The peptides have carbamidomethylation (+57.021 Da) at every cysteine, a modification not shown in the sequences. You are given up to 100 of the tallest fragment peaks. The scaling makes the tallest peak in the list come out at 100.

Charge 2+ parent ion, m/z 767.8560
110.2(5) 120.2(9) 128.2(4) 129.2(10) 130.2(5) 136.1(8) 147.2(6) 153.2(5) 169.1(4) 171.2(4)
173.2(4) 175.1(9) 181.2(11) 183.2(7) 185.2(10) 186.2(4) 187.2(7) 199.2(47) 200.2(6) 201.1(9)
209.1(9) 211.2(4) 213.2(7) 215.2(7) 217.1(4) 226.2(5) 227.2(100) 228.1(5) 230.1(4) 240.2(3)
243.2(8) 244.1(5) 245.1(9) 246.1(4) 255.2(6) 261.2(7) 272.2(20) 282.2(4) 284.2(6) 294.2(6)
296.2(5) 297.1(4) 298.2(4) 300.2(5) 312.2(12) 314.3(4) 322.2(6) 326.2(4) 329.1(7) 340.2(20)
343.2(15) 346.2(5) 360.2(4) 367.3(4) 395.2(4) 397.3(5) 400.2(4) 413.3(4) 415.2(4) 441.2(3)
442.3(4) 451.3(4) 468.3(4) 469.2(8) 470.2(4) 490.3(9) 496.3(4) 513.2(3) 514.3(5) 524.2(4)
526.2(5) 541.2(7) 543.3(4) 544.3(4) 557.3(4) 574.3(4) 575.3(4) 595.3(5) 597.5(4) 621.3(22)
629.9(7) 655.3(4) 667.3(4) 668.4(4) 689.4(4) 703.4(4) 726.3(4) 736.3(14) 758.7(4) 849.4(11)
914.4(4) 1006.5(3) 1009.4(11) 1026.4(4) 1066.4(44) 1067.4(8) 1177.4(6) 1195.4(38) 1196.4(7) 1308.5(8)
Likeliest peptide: [Delta:H(2)C(2)]-EAIEGCLDMFAPR [favoured, 65%]
Fragment annotation:
* 120.2 = imm(F)
* 175.1 = y1+
* 199.2 = a2+
* 209.1 = b2-H2O+
* 227.2 = b2+
* 255.2 = y2-NH3+
* 272.2 = y2+
* 312.2 = a3+
* 322.2 = b3-H2O+
* 326.2 = y3-NH3+
* 340.2 = b3+
* 343.2 = y3+
* 441.2 = a4+
* 451.3 = b4-H2O+
* 469.2 = b4+
* 490.3 = y4+
* 526.2 = b5+
* 621.3 = y5+
* 736.3 = y6+
* 849.4 = y7+
* 914.4 = b8+
* 1009.4 = y8+
* 1066.4 = y9+
* 1067.4 = y9+ iso1
* 1177.4 = y10-H2O+
* 1195.4 = y10+
* 1196.4 = y10+ iso1
* 1308.5 = y11+

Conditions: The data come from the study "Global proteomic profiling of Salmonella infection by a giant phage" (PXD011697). Material from Salmonella phage SPN3US was analysed. Sample details: material: cells; medium: M9CA medium with glucose. The peptides result from digestion with trypsin. The measurements were made on Orbitrap Fusion Lumos. Fragment m/z values are accurate only to about 0.5.